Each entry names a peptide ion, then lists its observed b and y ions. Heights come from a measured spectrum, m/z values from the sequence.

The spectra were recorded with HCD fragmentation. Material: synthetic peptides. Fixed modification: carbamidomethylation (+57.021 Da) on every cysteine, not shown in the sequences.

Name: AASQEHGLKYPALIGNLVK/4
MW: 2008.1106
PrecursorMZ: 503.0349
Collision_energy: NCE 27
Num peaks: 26
143.08 21 b2
147.11 8 y1
230.11 1 b3
246.18 3 y2
322.21 7 y6²⁺
394.87 1 b11³⁺
418.55 3 b12³⁺
462.80 22 y9²⁺
473.31 2 y4
530.33 41 y5
543.27 5 b10²⁺
544.33 4 y10²⁺
591.80 4 b11²⁺
623.02 100 y17³⁺
627.32 14 b12²⁺
643.41 31 y6
646.70 40 y18³⁺
683.86 21 b13²⁺
693.43 2 y13²⁺
756.50 9 y7
761.96 3 y14²⁺
794.38 2 b8
826.48 3 y15²⁺
827.53 5 y8
882.48 2 b17²⁺
924.59 10 y9

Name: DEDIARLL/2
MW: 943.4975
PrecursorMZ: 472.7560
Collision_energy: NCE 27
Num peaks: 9
132.10 54 y1
245.08 40 b2
245.19 53 y2
360.10 36 b3
401.29 9 y3
472.32 60 y4
585.41 41 y5
700.33 10 b6
700.44 100 y6

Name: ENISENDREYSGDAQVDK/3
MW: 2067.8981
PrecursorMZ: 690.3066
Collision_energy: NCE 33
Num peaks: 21
147.11 12 y1
244.09 38 b2
262.14 24 y2
357.18 3 b3
361.21 16 y3
410.20 1 y8²⁺
489.27 4 y4
560.30 18 y5
634.30 8 y11²⁺
675.33 3 y6
691.81 7 y12²⁺
732.35 11 y7
748.83 23 y13²⁺
813.36 26 y14²⁺
819.38 17 y8
856.87 100 y15²⁺
913.41 23 y16²⁺
970.44 3 y17²⁺
982.45 4 y9
1111.49 1 y10
1337.56 1 b11

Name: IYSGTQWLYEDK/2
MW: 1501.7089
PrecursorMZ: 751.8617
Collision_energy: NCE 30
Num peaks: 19
147.11 15 y1
262.14 18 y2
277.15 50 b2
364.19 8 b3
391.18 17 y3
427.21 2 y6²⁺
522.26 3 b5
554.25 46 y4
613.79 3 y10²⁺
667.33 29 y5
695.32 12 y11²⁺
836.39 10 b7
853.41 30 y6
949.48 5 b8
981.47 16 y7
1082.52 11 y8
1139.54 26 y9
1226.57 100 y10
1389.63 17 y11

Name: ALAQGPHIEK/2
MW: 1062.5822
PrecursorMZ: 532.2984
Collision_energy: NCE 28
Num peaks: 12
147.11 100 y1
185.13 71 b2
256.17 18 b3
276.16 14 y2
389.24 10 y3
440.24 40 y8²⁺
496.78 23 y9²⁺
623.35 23 y5
680.37 76 y6
788.44 15 b8
808.43 29 y7
879.47 91 y8

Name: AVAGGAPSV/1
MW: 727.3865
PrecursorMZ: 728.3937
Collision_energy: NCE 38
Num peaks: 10
118.09 1 y1
171.11 16 b2
205.12 25 y2
242.15 4 b3
299.17 1 b4
302.17 100 y3
356.19 12 b5
373.21 4 y4
427.23 2 b6
487.25 1 y6

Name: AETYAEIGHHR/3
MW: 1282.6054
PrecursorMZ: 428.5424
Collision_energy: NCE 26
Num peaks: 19
156.59 1 y2²⁺
175.12 8 y1
201.09 39 b2
225.12 2 y3²⁺
253.63 1 y4²⁺
302.13 4 b3
310.17 7 y5²⁺
312.18 9 y2
374.70 8 y6²⁺
410.21 38 y7²⁺
449.24 6 y3
465.20 5 b4
491.75 38 y8²⁺
506.26 23 y4
542.27 100 y9²⁺
606.79 13 y10²⁺
619.34 11 y5
748.38 9 y6
819.42 16 y7

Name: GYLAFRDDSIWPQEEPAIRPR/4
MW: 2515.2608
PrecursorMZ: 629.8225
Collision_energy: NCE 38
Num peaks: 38
175.12 8 y1
214.64 1 y3²⁺
221.09 9 b2
271.18 1 y4²⁺
272.17 11 y2
306.70 1 y5²⁺
334.18 5 b3
355.23 30 y6²⁺
398.22 10 y10³⁺
405.21 2 b4
419.75 10 y7²⁺
428.27 3 y3
484.27 14 y8²⁺
541.36 1 y4
548.30 24 y9²⁺
596.83 100 y10²⁺
612.39 2 y5
662.82 3 b11²⁺
689.86 9 y11²⁺
704.69 1 y17³⁺
708.38 2 b6
709.45 21 y6
728.37 5 y18³⁺
746.41 1 y12²⁺
766.07 3 y19³⁺
789.92 1 y13²⁺
823.41 3 b7
838.49 5 y7
847.44 1 y14²⁺
904.42 1 b15²⁺
904.95 1 y15²⁺
938.44 16 b8
967.53 6 y8
1025.47 19 b9
1095.59 3 y9
1138.55 16 b10
1192.64 2 y10
1324.63 2 b11

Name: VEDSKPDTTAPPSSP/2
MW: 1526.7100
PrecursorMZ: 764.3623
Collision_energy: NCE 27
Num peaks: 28
116.07 13 y1
203.10 13 y2
229.12 5 b2
290.13 1 y3
344.15 3 b3
387.19 10 y4
431.18 4 b4
484.24 100 y5
487.23 1 b9²⁺
522.75 2 b10²⁺
555.28 3 y6
559.27 6 b5
571.27 4 b11²⁺
619.80 3 b12²⁺
656.33 1 y7
663.31 2 b13²⁺
706.83 6 b14²⁺
771.35 2 b7
872.40 2 y9
969.45 4 y10
973.45 4 b9
1044.48 64 b10
1097.55 1 y11
1141.54 4 b11
1184.58 2 y12
1299.61 3 y13
1325.62 5 b13
1412.65 5 b14

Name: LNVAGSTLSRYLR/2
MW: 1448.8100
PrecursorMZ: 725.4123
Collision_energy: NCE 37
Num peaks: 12
175.12 56 y1
228.13 100 b2
288.20 3 y2
327.20 27 b3
451.27 7 y3
562.31 13 y10²⁺
611.85 10 y11²⁺
668.87 14 y12²⁺
1052.58 6 y9
1123.62 11 y10
1162.62 6 b11
1275.71 7 b12

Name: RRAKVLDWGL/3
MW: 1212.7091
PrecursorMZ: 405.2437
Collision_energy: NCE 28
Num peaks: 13
132.10 42 y1
157.11 1 b2²⁺
189.12 21 y2
256.67 3 b4²⁺
306.21 3 b5²⁺
313.21 2 b2
362.75 9 b6²⁺
420.26 100 b7²⁺
513.30 22 b8²⁺
541.81 54 b9²⁺
611.41 2 b5
724.49 2 b6
839.52 3 b7

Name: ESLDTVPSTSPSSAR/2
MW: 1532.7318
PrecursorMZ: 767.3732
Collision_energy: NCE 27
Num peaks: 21
175.12 1 y1
217.08 2 b2
246.16 1 y2
330.17 2 b3
333.19 1 y3
420.22 1 y4
445.19 3 b4
494.76 1 y10²⁺
517.27 2 y5
546.24 3 b5
604.30 2 y6
645.31 4 b6
705.35 1 y7
792.38 2 y8
829.39 1 b8
889.44 100 y9
988.51 5 y10
1017.47 1 b10
1089.55 4 y11
1204.58 3 y12
1317.66 1 y13

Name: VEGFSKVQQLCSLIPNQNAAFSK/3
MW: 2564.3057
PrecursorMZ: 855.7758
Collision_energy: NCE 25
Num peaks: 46
147.11 1 y1
229.12 5 b2
234.14 3 y2
286.14 1 b3
381.21 2 y3
433.21 1 b4
440.22 1 y8²⁺
452.25 1 y4
488.75 29 y9²⁺
502.26 1 b9²⁺
520.24 1 b5
523.29 1 y5
545.29 5 y10²⁺
558.81 4 b10²⁺
601.83 1 y11²⁺
637.33 3 y6
638.82 4 b11²⁺
648.34 2 b6
682.34 9 b12²⁺
738.88 12 b13²⁺
747.40 2 b7
765.39 2 y7
795.42 7 b14²⁺
875.46 3 b8
879.43 2 y8
900.97 1 b16²⁺
965.00 1 b17²⁺
976.48 100 y9
1003.52 2 b9
1023.54 1 y18²⁺
1057.54 1 b19²⁺
1067.06 1 y19²⁺
1089.57 9 y10
1093.06 1 b20²⁺
1116.60 4 b10
1140.59 1 y20²⁺
1169.10 3 y21²⁺
1202.65 2 y11
1233.63 1 y22²⁺
1276.64 1 b11
1289.68 3 y12
1363.67 1 b12
1449.72 1 y13
1476.75 4 b13
1562.80 1 y14
1589.84 6 b14